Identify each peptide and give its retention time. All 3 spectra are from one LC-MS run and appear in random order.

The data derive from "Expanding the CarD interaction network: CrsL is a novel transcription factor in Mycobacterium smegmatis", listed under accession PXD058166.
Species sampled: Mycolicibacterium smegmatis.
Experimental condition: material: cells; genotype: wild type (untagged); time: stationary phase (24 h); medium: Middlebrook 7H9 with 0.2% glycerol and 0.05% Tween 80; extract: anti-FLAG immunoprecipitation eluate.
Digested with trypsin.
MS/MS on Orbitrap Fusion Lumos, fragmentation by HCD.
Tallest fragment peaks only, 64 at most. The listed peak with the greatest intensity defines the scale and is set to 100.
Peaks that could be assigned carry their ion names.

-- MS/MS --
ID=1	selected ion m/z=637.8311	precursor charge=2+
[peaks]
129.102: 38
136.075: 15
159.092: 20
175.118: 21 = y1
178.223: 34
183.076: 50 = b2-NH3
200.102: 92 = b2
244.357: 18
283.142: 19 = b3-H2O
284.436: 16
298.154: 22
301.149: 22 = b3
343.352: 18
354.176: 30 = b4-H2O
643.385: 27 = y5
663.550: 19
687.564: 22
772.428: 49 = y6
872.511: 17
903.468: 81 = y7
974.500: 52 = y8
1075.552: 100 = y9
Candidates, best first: {"AQTAMENLLQR": "99%"}
RT (min): 36.5

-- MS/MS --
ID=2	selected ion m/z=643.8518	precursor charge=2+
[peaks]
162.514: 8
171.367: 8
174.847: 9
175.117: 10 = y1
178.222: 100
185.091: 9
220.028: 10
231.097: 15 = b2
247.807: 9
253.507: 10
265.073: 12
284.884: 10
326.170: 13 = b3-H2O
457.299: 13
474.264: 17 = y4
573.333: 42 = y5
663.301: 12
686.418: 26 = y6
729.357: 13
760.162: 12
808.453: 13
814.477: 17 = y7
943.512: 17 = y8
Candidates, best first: {"ETLEQIVDLAR": "99%"}
RT (min): 55.4

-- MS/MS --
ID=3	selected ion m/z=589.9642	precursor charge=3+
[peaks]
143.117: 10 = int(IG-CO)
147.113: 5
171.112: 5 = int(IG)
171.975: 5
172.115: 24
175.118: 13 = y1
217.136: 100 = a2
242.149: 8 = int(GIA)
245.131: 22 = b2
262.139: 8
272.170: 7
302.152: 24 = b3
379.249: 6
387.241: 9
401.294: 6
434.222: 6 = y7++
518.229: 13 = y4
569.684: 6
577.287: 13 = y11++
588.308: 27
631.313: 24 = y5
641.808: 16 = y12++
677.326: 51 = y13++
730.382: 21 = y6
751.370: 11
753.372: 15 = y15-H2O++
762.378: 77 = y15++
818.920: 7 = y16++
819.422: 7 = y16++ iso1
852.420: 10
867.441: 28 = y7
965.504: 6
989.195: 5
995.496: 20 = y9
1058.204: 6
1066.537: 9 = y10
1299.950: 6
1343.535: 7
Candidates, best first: {"MIGIAESAGAHVINNDR": "99%"}
RT (min): 31.6